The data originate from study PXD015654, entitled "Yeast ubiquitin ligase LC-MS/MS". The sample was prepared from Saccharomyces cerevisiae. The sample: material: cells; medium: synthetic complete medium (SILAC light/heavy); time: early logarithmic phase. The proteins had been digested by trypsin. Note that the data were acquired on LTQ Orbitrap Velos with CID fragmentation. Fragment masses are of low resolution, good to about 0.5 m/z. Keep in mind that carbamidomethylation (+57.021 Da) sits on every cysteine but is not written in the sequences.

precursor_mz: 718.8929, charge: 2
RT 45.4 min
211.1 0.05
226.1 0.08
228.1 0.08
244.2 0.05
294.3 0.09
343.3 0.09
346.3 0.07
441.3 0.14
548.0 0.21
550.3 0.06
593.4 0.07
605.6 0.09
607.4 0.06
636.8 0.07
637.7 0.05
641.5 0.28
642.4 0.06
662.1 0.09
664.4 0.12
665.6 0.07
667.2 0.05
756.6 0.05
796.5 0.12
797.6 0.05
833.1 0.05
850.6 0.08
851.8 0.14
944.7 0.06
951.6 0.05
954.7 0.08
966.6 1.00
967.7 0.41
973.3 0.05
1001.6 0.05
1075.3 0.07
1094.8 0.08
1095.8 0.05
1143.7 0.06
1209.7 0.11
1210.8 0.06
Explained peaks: 294.3 (y2 +FK), 441.3 (y3 +F), 641.5 (y5 +SI), 756.6 (y6 +D), 966.6 (y8 +PL), 1094.8 (y9 +K), 548.0 (y9++), 1209.7 (y10 +D), 605.6 (y10++), 662.1 (y11++ +L), 343.3 (b3 +NLD), 796.5 (b7), 1143.7 (b10 +SIF), 211.1 (b2-NH3), 550.3 (b5-H2O), 664.4 (b6-NH3), 642.4 (y5 13C), 797.6 (b7 13C), 967.7 (y8 13C), 1095.8 (y9 13C), 1210.8 (y10 13C)
First choice: NLDKPLDSIFFK, confident
Calculated mass: 1435.7711 Da; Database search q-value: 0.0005; Measured neutral mass: 1435.771 Da